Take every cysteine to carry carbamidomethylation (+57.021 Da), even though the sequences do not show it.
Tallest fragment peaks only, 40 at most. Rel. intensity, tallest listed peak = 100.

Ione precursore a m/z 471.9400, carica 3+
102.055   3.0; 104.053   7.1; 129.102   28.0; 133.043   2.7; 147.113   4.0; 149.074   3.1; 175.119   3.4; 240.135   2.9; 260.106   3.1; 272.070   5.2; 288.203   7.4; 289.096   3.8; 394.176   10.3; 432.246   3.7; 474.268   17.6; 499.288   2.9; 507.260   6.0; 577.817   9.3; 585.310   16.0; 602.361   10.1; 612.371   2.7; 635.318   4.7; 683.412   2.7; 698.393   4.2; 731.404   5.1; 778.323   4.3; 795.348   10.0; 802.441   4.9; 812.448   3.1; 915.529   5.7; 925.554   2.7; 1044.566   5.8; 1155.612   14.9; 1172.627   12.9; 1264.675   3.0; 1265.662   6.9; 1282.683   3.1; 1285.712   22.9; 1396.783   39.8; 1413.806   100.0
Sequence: KLQELAEKGELR
Est. probability: 99%
Alternative assignments: none
PTMs: none
Mass error: -0.4 ppm
Matched intensity: 54%
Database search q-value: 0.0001
Measured neutral mass: 1412.798 Da
Residues the ladder does not order: G9-E10
Explained peaks:
  1413.806 p
  1285.712 y11
  474.268 y4
  1172.627 y10
  602.361 y5
  577.817 y10-H2O++
  288.203 y2
  1044.566 y9
  915.529 y8
  731.404 y6
  802.441 y7
  175.119 y1
  812.448 b7
  102.055 imm(E)
  499.288 b4
  612.371 b5
  683.412 b6

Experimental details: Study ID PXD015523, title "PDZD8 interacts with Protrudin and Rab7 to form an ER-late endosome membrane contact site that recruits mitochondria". The sample originates from Homo sapiens. The study identifies interaction partners of the ER protein PDZD8 and of Protrudin (ZFYVE27) to characterise an ER–late endosome membrane contact site. Endogenous proteins were immunoprecipitated from crosslinked HCT116 cells with anti-PDZD8 or anti-Protrudin antibodies, or without antibody as control, in three biological replicates each, and analysed by label-free mass spectrometry. Experimental condition: strain: HCT116; material: cells; treatment: DSP crosslinking; extract: immunoprecipitation, on-bead tryptic digest. Peptides were generated by digestion with trypsin. The experiment used Q Exactive Plus as its mass spectrometer. Fragment peaks have been charge-reduced to 1+ wherever their charge could be determined.